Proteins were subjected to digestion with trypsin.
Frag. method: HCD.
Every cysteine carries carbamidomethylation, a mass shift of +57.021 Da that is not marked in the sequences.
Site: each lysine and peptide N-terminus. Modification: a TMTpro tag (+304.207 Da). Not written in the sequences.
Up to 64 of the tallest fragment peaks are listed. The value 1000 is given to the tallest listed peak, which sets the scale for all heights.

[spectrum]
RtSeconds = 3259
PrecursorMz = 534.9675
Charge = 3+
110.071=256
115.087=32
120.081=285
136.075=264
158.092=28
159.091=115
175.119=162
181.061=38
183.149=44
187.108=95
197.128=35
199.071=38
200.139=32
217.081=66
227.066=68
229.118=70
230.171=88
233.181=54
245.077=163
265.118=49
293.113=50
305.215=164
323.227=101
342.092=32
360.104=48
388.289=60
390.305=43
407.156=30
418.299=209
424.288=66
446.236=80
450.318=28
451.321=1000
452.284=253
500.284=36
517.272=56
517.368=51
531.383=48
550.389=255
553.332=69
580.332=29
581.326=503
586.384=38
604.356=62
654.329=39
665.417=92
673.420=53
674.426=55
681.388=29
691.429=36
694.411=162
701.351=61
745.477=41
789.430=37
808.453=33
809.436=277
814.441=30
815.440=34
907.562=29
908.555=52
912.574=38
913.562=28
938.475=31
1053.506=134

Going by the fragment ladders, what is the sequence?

A neutral mass of 1601.881 Da follows from the precursor at m/z 534.9675 with charge 3+.

Series: y; read from: C-terminus; start: water plus a proton (19.018):
y1 451.321: +432.303 = K(+304.21)
y2 550.389: +99.068 = V
y3 665.417: +115.028 = D
MH+ minus the last y ion: 937.47 = an unassigned stretch

With a proton (1.007) as the starting point, the b ladder from the N-terminus reads:
b1 452.284: +451.277 = F with the terminal +304.21
b2 581.326: +129.042 = E
b3 694.411: +113.085 = L/I
b4 809.436: +115.025 = D
b5 938.475: +129.039 = E
b6 1053.506: +115.031 = D
From the last b ion up to MH+ less water: 531.37 = possibly K(+304.21) + V

FELDEDVK, calculated mass 1601.880 Da, is the peptide that was matched. Note that the steps do not separate L from I.

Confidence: 99%
Fragment assignments: 120.081 = imm(F) | 217.081 = int DE-CO | 227.066 = int DE-H2O | 229.118 = int LD | 245.077 = int DE | 305.215 = intact tag | 342.092 = int DED-H2O | 360.104 = int DED | 424.288 = a1 | 446.236 = y5-H2O²⁺ | 451.321 = y1 | 452.284 = b1 | 550.389 = y2 | 553.332 = a2 | 581.326 = b2 | 665.417 = y3 | 694.411 = b3 | 809.436 = b4 | 938.475 = b5 | 1053.506 = b6